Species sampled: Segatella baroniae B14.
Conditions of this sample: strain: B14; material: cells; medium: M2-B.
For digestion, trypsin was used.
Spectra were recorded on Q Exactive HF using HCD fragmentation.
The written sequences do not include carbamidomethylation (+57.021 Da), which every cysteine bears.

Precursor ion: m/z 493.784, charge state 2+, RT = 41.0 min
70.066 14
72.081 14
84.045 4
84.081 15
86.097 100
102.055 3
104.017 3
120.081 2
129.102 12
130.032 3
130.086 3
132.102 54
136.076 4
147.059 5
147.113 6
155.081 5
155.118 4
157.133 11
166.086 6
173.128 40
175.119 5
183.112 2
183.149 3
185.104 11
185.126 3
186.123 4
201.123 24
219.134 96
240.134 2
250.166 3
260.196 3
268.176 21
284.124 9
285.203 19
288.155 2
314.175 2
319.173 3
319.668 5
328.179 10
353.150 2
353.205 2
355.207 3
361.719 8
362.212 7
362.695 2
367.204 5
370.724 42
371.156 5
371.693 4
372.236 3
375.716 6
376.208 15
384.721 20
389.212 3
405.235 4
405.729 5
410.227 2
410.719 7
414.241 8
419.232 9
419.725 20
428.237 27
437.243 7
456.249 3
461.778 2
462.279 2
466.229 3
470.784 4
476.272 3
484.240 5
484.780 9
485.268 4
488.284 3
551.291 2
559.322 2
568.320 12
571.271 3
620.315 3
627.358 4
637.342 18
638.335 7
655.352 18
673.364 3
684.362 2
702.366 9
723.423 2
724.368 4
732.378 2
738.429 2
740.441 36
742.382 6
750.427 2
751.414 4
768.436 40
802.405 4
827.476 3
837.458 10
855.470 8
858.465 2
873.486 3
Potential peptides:
- KRPGESLSL (99%)
Calculated monoisotopic mass: 985.5556 Da | Cleavages seen: 6 of 8 | Termini: one end was not made by the enzyme | Order taken from the database: P3-E5
Identified fragments: 132.102 y1, 219.134 y2, 702.366 y7, 858.465 y8, 285.203 b2, 568.320 b5, 655.352 b6, 328.179 b6^2, 768.436 b7, 384.721 b7^2, 855.470 b8, 428.237 b8^2, 201.123 y2-H2O, 684.362 y7-H2O, 268.176 b2-NH3, 551.291 b5-NH3, 637.342 b6-H2O, 319.173 b6-H2O^2, 319.668 b6-NH3^2, 750.427 b7-H2O, 751.414 b7-NH3, 375.716 b7-H2O^2, 376.208 b7-NH3^2, 837.458 b8-H2O, 419.232 b8-H2O^2, 419.725 b8-NH3^2, 627.358 a6, 740.441 a7, 827.476 a8, 484.780 prec-H2O^2, 485.268 prec-NH3^2, 155.081 int PG, 284.124 int PGE, 288.155 int SLS, 371.156 int PGES, 484.240 int PGESL, 571.271 int PGESLS, 70.066 imm(P), 84.045 imm(E-H2O), 84.081 imm(K-NH3), 86.097 imm(L/I), 102.055 imm(E)